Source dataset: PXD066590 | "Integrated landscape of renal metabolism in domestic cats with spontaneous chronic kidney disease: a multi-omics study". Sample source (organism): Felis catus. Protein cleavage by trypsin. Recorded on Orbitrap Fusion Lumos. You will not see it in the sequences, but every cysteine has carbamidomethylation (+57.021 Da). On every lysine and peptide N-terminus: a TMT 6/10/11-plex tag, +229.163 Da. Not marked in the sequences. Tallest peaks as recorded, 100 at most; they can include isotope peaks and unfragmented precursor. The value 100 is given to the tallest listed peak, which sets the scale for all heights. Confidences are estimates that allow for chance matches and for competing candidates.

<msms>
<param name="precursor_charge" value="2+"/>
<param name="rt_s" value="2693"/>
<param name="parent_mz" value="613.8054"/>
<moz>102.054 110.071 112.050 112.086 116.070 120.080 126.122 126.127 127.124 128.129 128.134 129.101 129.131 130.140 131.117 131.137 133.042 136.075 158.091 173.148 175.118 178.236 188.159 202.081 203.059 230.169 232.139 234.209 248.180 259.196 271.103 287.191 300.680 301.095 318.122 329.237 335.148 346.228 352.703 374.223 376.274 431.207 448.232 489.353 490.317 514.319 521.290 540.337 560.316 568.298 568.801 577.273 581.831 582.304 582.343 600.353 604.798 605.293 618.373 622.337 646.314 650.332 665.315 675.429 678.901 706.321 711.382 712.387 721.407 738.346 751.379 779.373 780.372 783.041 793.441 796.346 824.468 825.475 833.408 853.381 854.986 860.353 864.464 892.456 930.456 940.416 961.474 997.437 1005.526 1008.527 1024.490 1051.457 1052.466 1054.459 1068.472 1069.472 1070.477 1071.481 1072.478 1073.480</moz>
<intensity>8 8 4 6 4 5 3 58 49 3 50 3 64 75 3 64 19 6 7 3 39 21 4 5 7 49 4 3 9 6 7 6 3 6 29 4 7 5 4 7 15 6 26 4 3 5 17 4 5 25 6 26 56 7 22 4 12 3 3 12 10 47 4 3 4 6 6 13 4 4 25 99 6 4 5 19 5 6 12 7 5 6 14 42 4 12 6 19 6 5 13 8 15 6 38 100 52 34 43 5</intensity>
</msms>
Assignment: GSFEELCR
Posterior probability: 0.99
Other candidates: none in contention
Molecular formula: C49[13C]4H84N13[15N]O17S | Calculated mass: 1225.5964 Da | Precursor error: -0.1 ppm | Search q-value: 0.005 | Observed mass: 1225.596 Da | Stretches of unproven order: none
Assignments:
m/z 102.054: immonium E
m/z 112.086: immonium R-NH3
m/z 120.080: immonium F
m/z 126.122: tag reporter
m/z 126.127: tag reporter
m/z 127.124: tag reporter
m/z 128.129: tag reporter
m/z 128.134: tag reporter
m/z 129.131: tag reporter
m/z 130.140: tag reporter
m/z 131.137: tag reporter
m/z 133.042: immonium C(cam)
m/z 158.091: y(1)-NH3
m/z 175.118: y(1)
m/z 230.169: tag ion
m/z 259.196: a(1)
m/z 287.191: b(1)
m/z 318.122: y(2)-NH3
m/z 335.148: y(2)
m/z 346.228: a(2)
m/z 374.223: b(2)
m/z 431.207: y(3)-NH3
m/z 448.232: y(3)
m/z 521.290: b(3)
m/z 577.273: y(4)
m/z 604.798: precursor-H2O^2
m/z 622.337: a(4)
m/z 650.332: b(4)
m/z 706.321: y(5)
m/z 751.379: a(5)
m/z 779.373: b(5)
m/z 780.372: b(5) M+1
m/z 853.381: y(6)
m/z 864.464: a(6)
m/z 892.456: b(6)
m/z 940.416: y(7)